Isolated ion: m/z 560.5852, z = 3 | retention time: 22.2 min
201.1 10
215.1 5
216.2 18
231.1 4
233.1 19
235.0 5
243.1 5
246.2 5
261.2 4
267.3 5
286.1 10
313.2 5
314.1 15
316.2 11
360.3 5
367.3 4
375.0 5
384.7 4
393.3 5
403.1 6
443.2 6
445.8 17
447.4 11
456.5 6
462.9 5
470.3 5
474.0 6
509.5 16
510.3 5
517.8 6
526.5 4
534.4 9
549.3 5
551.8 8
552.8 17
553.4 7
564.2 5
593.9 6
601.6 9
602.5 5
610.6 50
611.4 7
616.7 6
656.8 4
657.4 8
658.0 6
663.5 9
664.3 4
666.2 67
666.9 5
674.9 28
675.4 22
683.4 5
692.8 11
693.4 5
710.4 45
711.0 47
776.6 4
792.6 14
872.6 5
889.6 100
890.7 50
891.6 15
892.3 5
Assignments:
mz,ion
360.3,y4
447.4,y5 +S
534.4,y6 +S
663.5,y7 +E
792.6,y8 +E
889.6,y9 +P
552.8,y11 2+ +SK
610.6,y12 2+ +D
674.9,y13 2+ +E
710.4,y14 2+ +A
261.2,b2 +EM
872.6,y9-NH3
601.6,y12-H2O 2+
666.2,y13-H2O 2+
509.5,y10 2+ or b9 2+
664.3,y7 M+1
890.7,y9 M+1
Top candidate: EMAEDSKPEESSGGVK (99%)
Formula: C67H110N18O30S
Monoisotopic mass: 1678.7356 Da
Mass error: -1.1 ppm
Intensity explained: 53%
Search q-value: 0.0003

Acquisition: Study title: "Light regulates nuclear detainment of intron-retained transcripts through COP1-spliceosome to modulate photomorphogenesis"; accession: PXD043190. Origin (species): Arabidopsis thaliana. Sample conditions: genotype: DCS4 overexpression (Flag tag); treatment: immunoprecipitation bait DCS4 (Flag tag). Proteolysis: trypsin. Instrument used: Orbitrap Fusion. Fragmentation used: HCD. Fragments were measured at unit resolution, so match them within 0.5 m/z.